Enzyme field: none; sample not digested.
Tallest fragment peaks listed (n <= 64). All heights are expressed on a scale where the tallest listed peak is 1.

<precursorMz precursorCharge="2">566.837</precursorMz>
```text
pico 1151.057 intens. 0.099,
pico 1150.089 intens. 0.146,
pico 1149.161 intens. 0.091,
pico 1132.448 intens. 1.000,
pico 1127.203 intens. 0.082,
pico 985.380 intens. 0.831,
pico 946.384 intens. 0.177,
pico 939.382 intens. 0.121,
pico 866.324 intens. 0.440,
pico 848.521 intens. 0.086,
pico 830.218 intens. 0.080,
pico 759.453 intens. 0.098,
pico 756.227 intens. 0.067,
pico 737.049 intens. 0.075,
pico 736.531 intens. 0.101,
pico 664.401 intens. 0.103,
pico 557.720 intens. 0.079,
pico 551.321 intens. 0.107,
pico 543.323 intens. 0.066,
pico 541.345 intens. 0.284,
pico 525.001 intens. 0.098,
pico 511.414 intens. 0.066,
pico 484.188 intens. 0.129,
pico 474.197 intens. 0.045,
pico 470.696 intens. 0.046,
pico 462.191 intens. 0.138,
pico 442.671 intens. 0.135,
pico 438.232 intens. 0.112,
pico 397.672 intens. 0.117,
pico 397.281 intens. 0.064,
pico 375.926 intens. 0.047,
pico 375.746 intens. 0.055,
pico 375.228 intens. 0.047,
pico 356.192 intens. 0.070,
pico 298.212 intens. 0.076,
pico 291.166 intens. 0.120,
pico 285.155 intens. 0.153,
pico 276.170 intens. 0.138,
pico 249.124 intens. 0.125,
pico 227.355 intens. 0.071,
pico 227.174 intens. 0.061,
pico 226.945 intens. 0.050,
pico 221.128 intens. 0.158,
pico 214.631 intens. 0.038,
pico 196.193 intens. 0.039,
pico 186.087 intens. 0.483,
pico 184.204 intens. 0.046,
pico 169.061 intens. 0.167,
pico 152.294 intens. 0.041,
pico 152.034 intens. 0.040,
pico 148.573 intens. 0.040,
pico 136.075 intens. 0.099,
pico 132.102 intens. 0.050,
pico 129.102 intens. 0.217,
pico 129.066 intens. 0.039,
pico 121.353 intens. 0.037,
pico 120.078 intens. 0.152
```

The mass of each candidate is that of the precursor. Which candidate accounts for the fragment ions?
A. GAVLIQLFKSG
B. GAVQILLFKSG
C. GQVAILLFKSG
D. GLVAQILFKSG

Option C. b and y ions matched in the spectrum: 4 for A, 6 for B, 8 for C and 4 for D.

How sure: confident
Fragment ions: 291.166 y3, 438.232 y4, 551.321 y5, 664.401 y6, 848.521 y8, 186.087 b2, 285.155 b3, 356.192 b4, 169.061 b2-NH3